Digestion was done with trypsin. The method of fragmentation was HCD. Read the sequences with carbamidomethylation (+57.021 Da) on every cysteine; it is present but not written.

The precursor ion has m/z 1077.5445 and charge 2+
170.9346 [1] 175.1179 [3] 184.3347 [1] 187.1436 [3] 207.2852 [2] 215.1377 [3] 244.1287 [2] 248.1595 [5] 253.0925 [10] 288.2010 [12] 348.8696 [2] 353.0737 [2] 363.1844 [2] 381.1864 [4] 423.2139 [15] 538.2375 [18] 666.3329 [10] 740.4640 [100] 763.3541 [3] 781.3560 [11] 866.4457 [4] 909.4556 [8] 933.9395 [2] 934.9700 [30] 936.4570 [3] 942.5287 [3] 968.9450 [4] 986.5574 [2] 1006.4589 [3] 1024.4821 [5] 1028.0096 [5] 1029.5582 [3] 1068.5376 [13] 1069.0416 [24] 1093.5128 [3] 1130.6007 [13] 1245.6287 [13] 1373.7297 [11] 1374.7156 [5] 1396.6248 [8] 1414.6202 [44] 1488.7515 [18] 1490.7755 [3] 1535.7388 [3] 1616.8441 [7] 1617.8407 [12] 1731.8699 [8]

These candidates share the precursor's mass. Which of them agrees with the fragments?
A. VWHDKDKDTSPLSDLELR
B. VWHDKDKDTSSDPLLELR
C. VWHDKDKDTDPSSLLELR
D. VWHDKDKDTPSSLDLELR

Answer: B (VWHDKDKDTSSDPLLELR).

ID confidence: very high, 99%
Marked peaks:
175.1179	y1+
288.2010	y2+
740.4640	y6+
942.5287	y8+
1029.5582	y9+
1130.6007	y10+
1245.6287	y11+
1373.7297	y12+
1488.7515	y13+
1616.8441	y14+
1731.8699	y15+
866.4457	y15++
934.9700	y16++
1028.0096	y17++
423.2139	b3+
538.2375	b4+
666.3329	b5+
781.3560	b6+
909.4556	b7+
1024.4821	b8+
1414.6202	b12+
933.9395	b16++
763.3541	b6-H2O+
1068.5376	precursor-H2O++
244.1287	DK internal
253.0925	HD internal
381.1864	HDK internal
1069.0416	precursor-H2O++ isotope
1617.8407	y14+ isotope